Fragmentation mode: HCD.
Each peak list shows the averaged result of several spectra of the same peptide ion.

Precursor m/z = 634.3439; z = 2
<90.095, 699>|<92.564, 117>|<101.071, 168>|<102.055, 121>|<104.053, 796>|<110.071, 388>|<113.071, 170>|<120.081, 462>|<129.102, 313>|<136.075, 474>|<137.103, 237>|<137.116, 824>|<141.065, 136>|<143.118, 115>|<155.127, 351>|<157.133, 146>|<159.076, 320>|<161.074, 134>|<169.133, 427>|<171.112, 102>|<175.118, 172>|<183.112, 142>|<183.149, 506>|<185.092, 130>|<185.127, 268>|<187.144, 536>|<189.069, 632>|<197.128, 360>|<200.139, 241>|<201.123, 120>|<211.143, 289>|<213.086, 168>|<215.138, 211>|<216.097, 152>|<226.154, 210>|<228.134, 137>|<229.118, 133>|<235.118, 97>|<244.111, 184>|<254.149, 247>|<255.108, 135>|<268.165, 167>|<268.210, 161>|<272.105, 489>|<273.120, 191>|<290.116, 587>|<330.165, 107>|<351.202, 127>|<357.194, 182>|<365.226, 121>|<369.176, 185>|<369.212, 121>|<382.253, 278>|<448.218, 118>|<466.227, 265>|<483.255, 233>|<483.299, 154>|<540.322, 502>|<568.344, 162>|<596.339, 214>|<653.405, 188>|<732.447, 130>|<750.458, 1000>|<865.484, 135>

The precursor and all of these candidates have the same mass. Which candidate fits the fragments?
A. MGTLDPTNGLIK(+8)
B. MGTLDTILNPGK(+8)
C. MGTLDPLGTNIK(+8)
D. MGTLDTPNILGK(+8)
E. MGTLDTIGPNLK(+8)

C.

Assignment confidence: very strong
Matched peaks:
  750.458 y7
  137.116 y1-H2O
  104.053 immonium M
  189.069 b2
  290.116 b3
  540.322 y5
  272.105 b3-H2O
  155.127 y1
  382.253 y3
  483.255 int. PLGTN
  596.339 int. PLGTNI
  273.120 int. GTN
  653.405 y6
  268.165 int. PLG
  268.210 y2
  483.299 y4
  865.484 y8
  255.108 int. GTN-H2O
  161.074 a2
  732.447 y7-H2O
  365.226 y3-NH3
  369.212 int. PLGT
  330.165 int. TLD